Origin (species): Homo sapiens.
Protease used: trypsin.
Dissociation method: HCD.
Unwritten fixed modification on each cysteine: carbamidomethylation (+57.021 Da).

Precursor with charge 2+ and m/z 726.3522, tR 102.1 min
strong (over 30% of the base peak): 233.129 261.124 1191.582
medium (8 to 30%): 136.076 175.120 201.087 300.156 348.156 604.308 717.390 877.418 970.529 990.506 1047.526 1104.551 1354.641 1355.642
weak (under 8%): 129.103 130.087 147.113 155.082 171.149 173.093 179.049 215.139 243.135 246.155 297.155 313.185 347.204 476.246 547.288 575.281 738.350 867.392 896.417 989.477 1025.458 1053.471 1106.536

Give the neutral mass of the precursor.
Taking the proton mass 1.00728 off the m/z and then multiplying by 2 gives 1450.690 Da.

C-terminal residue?
Arginine, i.e. R.

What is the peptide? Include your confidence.
1. PYSGGLCLQETAR (prob. 99%)

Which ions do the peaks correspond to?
{"a2": 233.129, "y11": 1191.582, "b2": 261.124, "y10": 1104.551, "Y immonium": 136.076, "y7": 877.418, "y1": 175.120, "y12 iso1": 1355.642, "b3": 348.156, "y5": 604.308, "y12": 1354.641, "y6": 717.390, "y9": 1047.526, "y8": 990.506, "y3": 347.204, "y4": 476.246, "a6": 547.288, "b6": 575.281, "internal TA": 173.093, "internal TA-H2O": 155.082, "y2": 246.155}

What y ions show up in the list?
y1, y2, y3, y4, y5, y6, y7, y8, y9, y10, y11 and y12.

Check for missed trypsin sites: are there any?
None.

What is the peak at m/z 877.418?
The ion at m/z 877.418 is y7, corresponding to the last 7 residues (CLQETAR), charge 1+.